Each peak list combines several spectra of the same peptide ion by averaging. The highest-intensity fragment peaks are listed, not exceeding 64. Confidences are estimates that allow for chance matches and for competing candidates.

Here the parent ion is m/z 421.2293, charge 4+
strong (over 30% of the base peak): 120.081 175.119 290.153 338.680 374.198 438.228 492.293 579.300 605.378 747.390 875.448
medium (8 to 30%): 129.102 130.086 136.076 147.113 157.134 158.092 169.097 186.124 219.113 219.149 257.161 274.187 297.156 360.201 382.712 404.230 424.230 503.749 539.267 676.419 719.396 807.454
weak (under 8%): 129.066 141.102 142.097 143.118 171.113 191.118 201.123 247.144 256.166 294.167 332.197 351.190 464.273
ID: RHGLDPAQMALAFVR
Estimated confidence: 99%
PTMs: none | Calculated monoisotopic mass: 1680.8882 Da | Cleavages seen: 12 of 14 | Order taken from the database: R1-H2, A12-F13
Assignments: 579.300 b5; 492.293 y4; 605.378 y5; 438.228 b8^2; 747.390 b7; 175.119 y1; 338.680 b6^2; 120.081 Imm-F; 290.153 b5^2; 374.198 b7^2; 875.448 b8; 676.419 y6; 297.156 internal PAQ; 274.187 y2; 503.749 b9^2; 257.161 y2-NH3; 807.454 y7; 219.149 internal FV-CO; 539.267 b10^2; 719.396 a7; 404.230 y7^2; 219.113 internal AF; 158.092 y1-NH3; 169.097 internal PA; 464.273 b4; 141.102 internal PA-CO; 191.118 internal AF-CO; 247.144 internal FV; 332.197 internal LAF; 294.167 b2; 351.190 b3; 143.118 internal GL-CO; 256.166 internal ALA; 171.113 internal GL

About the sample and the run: The sample derives from Escherichia coli. Method used for fragmentation: HCD.